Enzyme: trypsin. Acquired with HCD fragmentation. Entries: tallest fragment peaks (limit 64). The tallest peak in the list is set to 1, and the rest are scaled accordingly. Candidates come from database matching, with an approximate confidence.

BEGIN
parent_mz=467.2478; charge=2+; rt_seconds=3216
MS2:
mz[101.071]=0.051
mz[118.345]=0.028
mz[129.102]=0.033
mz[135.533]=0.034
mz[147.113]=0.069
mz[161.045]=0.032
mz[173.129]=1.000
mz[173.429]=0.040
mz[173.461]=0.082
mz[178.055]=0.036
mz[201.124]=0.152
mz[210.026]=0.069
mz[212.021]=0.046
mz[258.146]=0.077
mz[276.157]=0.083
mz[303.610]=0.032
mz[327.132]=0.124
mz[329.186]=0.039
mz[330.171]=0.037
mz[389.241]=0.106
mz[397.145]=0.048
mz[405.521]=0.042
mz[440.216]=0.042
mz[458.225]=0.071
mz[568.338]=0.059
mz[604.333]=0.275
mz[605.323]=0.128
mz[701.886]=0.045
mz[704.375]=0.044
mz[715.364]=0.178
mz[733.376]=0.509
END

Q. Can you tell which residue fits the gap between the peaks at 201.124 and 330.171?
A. The residue matching the gap of 129.047 is glutamate (E), residue mass 129.043.

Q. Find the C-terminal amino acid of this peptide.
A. The residue is lysine (K).

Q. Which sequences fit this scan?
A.
- SLESQLEK	99%

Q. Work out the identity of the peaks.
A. imm. Q at 101.07 | y1-H2O at 129.10 | y1 at 147.11 | a2 at 173.13 | b2 at 201.12 | y2-H2O at 258.15 | y2 at 276.16 | int(SQL) at 329.19 | b3 at 330.17 | y3 at 389.24 | int(LESQ) at 458.23 | y5 at 604.33 | y6-H2O at 715.36 | y6 at 733.38

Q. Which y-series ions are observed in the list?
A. y1, y2, y3, y5 and y6.